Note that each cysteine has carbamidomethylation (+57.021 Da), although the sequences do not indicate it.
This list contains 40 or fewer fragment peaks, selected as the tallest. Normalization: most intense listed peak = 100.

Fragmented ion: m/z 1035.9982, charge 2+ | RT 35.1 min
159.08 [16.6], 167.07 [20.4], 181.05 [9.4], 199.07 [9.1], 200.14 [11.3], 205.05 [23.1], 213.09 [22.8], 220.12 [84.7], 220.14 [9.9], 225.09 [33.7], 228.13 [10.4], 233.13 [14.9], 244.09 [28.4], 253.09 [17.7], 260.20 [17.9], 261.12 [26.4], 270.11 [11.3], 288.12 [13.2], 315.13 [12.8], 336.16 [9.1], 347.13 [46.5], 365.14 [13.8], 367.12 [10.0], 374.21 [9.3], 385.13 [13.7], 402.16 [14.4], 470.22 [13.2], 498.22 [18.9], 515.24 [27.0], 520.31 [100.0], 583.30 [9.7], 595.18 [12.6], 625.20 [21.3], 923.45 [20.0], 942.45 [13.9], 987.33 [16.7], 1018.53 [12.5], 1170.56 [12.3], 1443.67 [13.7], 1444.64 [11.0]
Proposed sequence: SAENLIASDLN[Deamidated]GYSDPYLK (near certain, 98%)
Modified residues: deamidation on N11; Elemental formula: C91H139N21O34; Calculated mass: 2069.9793 Da; Precursor mass error: +1.2 ppm; Explained intensity: 36%; Bonds covered: 9 of 18; Source protein: Tricalbin-1 (TCB1, Q12466); Residues: 1000-1018; Species: Saccharomyces cerevisiae; Precursor neutral mass: 2069.982 Da; Order taken from the database: S1-A2, A7-D9, L10-N11, G12-D15, P16-Y17, L18-K19
Fragment annotation:
b2	159.08
y2	260.20
b3-H2O	270.11
b3	288.12
internal AEN	315.13
internal PYL	374.21
b4-NH3	385.13
b4	402.16
b5-NH3	498.22
b5	515.24
y4	520.31
y8	942.45
y10	1170.56
y13	1443.67

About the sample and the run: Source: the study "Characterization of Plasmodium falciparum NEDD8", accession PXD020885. Source species: Saccharomyces cerevisiae. Recorded for this sample: strain: BY4741; material: anti-HA immunoprecipitate of cell lysate; genotype: rub1 deletion expressing HA-tagged P. falciparum NEDD8; treatment: anti-HA immunoprecipitation; medium: YPD; extract: in-gel tryptic digest. Enzyme: trypsin. Peptides were fragmented with HCD and the spectra were recorded on Q Exactive HF.